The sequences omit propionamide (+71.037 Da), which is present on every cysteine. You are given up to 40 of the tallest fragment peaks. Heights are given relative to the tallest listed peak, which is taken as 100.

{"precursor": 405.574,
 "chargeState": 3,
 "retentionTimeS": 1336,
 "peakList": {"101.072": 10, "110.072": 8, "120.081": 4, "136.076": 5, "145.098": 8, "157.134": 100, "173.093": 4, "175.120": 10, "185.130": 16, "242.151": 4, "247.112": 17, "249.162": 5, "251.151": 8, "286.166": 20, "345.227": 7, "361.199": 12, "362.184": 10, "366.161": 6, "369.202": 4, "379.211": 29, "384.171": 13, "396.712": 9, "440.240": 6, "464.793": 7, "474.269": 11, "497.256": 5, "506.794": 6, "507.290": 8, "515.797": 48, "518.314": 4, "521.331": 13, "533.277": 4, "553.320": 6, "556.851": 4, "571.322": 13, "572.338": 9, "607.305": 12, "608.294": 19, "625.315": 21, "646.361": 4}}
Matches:
  AIQRVEMVLR	90%
Share of listed intensity explained: 42%; Cleavages seen: 4 of 9; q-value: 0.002; From protein: DNA integrity scanning protein DisA (disA, A0A1M6MKQ6); Protein positions: 185-194
Explained peaks: 101.07 [imm Q], 157.13 [a2], 175.12 [y1], 185.13 [b2], 242.15 [int IQ], 251.15 [y4-NH3++], 506.79 [y8-H2O++], 515.80 [y8++], 518.31 [y4], 572.34 [y9++]

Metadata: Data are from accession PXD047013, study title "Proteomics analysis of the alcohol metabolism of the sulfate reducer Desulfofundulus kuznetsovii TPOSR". Sample from Desulfofundulus sp. TPOSR. Sample conditions: strain: TPOSR (DSM 110707); genome: GCF_011393055.1; material: cells; treatment: lactate (20 mM) as electron donor; time: mid-exponential phase. The protease here was trypsin. Instrument = Orbitrap Exploris 480; fragmentation = HCD.